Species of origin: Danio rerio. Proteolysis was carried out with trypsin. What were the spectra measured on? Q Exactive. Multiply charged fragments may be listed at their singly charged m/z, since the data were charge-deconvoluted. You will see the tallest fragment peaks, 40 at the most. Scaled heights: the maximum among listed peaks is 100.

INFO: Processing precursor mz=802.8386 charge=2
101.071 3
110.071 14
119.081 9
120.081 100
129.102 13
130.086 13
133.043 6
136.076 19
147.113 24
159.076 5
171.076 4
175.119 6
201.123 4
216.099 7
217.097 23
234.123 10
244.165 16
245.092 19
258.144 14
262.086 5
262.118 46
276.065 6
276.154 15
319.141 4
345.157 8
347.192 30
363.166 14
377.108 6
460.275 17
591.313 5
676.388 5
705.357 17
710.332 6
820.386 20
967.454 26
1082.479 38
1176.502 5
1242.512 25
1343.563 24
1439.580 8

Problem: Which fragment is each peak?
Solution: 147.113 -> y1 +K; 276.154 -> y2 +E; 347.192 -> y3 +A; 460.275 -> y4 +L; 591.313 -> y5 +M; 705.357 -> y6 +N; 820.386 -> y7 +D; 967.454 -> y8 +F; 1082.479 -> y9 +D; 1242.512 -> y10 +C[Carbamidomethyl]; 1343.563 -> y11 +T; 262.118 -> b2 +FN; 363.166 -> b3 +T; 129.102 -> y1-18; 130.086 -> y1-17; 258.144 -> y2-18; 1439.580 -> y12-18; 245.092 -> b2-17; 345.157 -> b3-18; 234.123 -> a2; 216.099 -> int NT; 262.086 -> int TC[Carbamidomethyl]; 276.065 -> int C[Carbamidomethyl]D; 120.081 -> imm(F); 133.043 -> imm(C(cam))

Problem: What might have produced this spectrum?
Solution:
1. FNTC[Carbamidomethyl]DFDNMLAEK (prob. 99%)

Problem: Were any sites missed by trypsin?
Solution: None.

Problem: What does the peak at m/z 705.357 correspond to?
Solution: You are looking at y6 at m/z 705.357, which corresponds to the last 6 residues (NMLAEK), charge 1+.

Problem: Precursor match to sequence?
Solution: Calculation gives m/z 802.8396, hence an error of -1.3 ppm.

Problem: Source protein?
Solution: Large ribosomal subunit protein uL16 (rpl10, Q7ZV96), residues 176 to 188.